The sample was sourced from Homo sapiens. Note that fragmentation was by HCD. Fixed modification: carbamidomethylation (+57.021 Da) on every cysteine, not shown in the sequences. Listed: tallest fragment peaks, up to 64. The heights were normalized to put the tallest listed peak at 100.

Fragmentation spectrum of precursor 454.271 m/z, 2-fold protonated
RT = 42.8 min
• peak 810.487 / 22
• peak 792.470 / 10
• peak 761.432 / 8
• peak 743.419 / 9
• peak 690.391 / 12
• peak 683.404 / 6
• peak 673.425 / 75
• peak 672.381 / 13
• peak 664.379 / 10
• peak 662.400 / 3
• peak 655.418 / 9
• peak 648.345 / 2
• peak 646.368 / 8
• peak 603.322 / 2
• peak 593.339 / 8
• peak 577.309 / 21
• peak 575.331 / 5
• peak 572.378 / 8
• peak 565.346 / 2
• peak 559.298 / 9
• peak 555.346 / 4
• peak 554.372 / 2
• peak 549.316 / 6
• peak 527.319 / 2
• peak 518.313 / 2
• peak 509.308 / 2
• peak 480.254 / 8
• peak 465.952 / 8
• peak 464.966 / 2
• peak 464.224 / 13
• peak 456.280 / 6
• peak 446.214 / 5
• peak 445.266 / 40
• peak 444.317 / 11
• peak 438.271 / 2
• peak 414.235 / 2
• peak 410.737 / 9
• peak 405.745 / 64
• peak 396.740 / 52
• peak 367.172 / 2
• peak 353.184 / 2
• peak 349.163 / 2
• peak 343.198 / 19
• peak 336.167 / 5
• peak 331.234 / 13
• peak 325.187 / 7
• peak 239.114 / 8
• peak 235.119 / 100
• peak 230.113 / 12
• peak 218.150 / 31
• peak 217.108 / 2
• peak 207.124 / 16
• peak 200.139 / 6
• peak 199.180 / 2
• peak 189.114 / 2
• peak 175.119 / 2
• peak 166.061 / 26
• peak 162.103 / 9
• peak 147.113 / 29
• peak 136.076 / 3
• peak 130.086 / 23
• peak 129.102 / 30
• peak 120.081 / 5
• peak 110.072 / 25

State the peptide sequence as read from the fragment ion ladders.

Neutral mass 906.527 Da (precursor m/z 454.271, 2+).

y series read C-terminus first; origin at water plus a proton (19.018):
y1 147.113: +128.095 = K
y2 218.150: +71.037 = A
y3 331.234: +113.084 = L/I
y4 444.317: +113.083 = L/I
y5 572.378: +128.061 = Q
y6 673.425: +101.047 = T
y7 810.487: +137.062 = H
The gap from the last y ion to the whole peptide (MH+) is 97.05, which corresponds to P

The b ladder begins at 1.007 (a proton) and is read from the N-terminus:
b2 235.119: +234.112 = a gap that fits A + Y, or F + S, or H + P (order open)
b3 336.167: +101.048 = T
b4 464.224: +128.057 = Q
b5 577.309: +113.085 = L/I
b6 690.391: +113.082 = L/I
b7 761.432: +71.041 = A
Last b ion to MH+ minus water: 128.09 = K

The matched peptide reads PHTQLLAK and has a calculated mass of 906.529 Da. These steps cannot tell L from I.

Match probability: 0.99
Fragment ions: imm. H = 110.072 | y1-H2O = 129.102 | y1-NH3 = 130.086 | y1 = 147.113 | y2-H2O = 200.139 | a2 = 207.124 | b2-H2O = 217.108 | y2 = 218.150 | internal TQ = 230.113 | b2 = 235.119 | internal HT = 239.114 | internal TQL-H2O = 325.187 | y3 = 331.234 | b3 = 336.167 | internal TQL = 343.198 | internal HTQ-H2O = 349.163 | internal HTQ = 367.172 | y7-H2O 2+ = 396.740 | y7 2+ = 405.745 | y4 = 444.317 | parent-H2O 2+ = 445.266 | b4-H2O = 446.214 | internal TQLL = 456.280 | b4 = 464.224 | internal HTQL = 480.254 | a5 = 549.316 | y5-NH3 = 555.346 | b5-H2O = 559.298 | y5 = 572.378 | b5 = 577.309 | y6-H2O = 655.418 | a6 = 662.400 | b6-H2O = 672.381 | y6 = 673.425 | b6 = 690.391 | b7-H2O = 743.419 | b7 = 761.432 | y7-H2O = 792.470 | y7 = 810.487